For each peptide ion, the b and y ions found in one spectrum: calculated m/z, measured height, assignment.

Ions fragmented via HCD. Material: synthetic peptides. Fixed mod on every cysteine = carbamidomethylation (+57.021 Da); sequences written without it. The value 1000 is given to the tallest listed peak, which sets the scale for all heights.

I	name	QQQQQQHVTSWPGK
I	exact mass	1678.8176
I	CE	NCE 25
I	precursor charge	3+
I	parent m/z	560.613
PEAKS
147.113 / 290 y1
204.134 / 310 y2
257.124 / 527 b2
287.653 / 45 y5^2
301.187 / 1000 y3
385.183 / 318 b3
453.712 / 120 b7^2
456.240 / 470 y8^2
487.266 / 110 y4
503.247 / 160 b8^2
513.242 / 79 b4
520.270 / 456 y9^2
553.771 / 39 b9^2
574.298 / 211 y5
584.299 / 939 y10^2
597.286 / 51 b10^2
648.328 / 932 y11^2
675.346 / 538 y6
690.326 / 125 b11^2
712.357 / 964 y12^2
738.853 / 58 b12^2
767.363 / 102 b13^2
774.414 / 218 y7
776.387 / 132 y13^2
911.473 / 101 y8

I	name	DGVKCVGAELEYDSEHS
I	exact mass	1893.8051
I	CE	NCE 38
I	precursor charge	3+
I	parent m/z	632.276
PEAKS
106.050 / 212 y1
173.056 / 51 b2
243.109 / 1000 y2
272.124 / 106 b3
358.673 / 62 b7^2
372.151 / 119 y3
400.219 / 56 b4
459.183 / 265 y4
560.250 / 175 b5
574.210 / 340 y5
659.318 / 110 b6
716.340 / 319 b7
737.274 / 430 y6
787.377 / 253 b8
866.316 / 160 y7
916.419 / 283 b9
979.400 / 66 y8

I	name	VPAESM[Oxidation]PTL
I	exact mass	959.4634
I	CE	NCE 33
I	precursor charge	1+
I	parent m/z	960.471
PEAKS
197.128 / 223 b2
233.150 / 139 y2
268.166 / 135 b3
330.202 / 1000 y3
397.208 / 393 b4
477.238 / 157 y4
484.240 / 324 b5
564.270 / 24 y5
631.276 / 469 b6
728.328 / 29 b7
829.376 / 53 b8
861.402 / 188 y8

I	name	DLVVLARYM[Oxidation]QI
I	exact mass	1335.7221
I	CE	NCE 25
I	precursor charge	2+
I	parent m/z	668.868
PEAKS
132.102 / 23 y1
229.118 / 850 b2
260.160 / 122 y2
328.187 / 1000 b3
407.196 / 77 y3
427.255 / 446 b4
455.744 / 33 y7^2
505.279 / 50 y8^2
539.292 / 10 b9^2
540.339 / 100 b5
554.813 / 64 y9^2
570.259 / 51 y4
603.321 / 31 b10^2
611.376 / 42 b6
726.360 / 190 y5
767.477 / 139 b7
797.397 / 587 y6
910.482 / 780 y7
930.541 / 90 b8
1009.550 / 768 y8
1077.576 / 228 b9
1108.618 / 136 y9
1205.635 / 41 b10

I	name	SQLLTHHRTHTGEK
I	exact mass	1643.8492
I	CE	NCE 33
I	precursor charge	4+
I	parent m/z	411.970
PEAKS
147.113 / 1000 y1
216.098 / 432 b2
325.182 / 95 b8^3
333.177 / 224 y3
401.871 / 167 y10^3
434.225 / 223 y4
439.565 / 310 y11^3
457.241 / 100 b12^3
477.260 / 203 y12^3
483.249 / 563 y8^2
551.779 / 514 y9^2
571.283 / 132 y5
602.302 / 649 y10^2
606.323 / 118 b10^2
658.845 / 322 y11^2
965.491 / 102 y8

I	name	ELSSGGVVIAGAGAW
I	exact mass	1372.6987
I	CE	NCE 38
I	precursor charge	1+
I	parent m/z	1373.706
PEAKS
205.097 / 721 y1
243.134 / 1000 b2
276.134 / 263 y2
330.166 / 141 b3
531.241 / 629 b6
630.309 / 661 b7
729.378 / 179 b8

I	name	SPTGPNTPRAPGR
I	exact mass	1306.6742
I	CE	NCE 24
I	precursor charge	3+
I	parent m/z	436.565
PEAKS
175.119 / 100 y1
185.092 / 228 b2
343.161 / 57 b4
483.267 / 366 y9^2
511.778 / 794 y10^2
562.302 / 1000 y11^2
567.289 / 92 b12^2
610.828 / 104 y12^2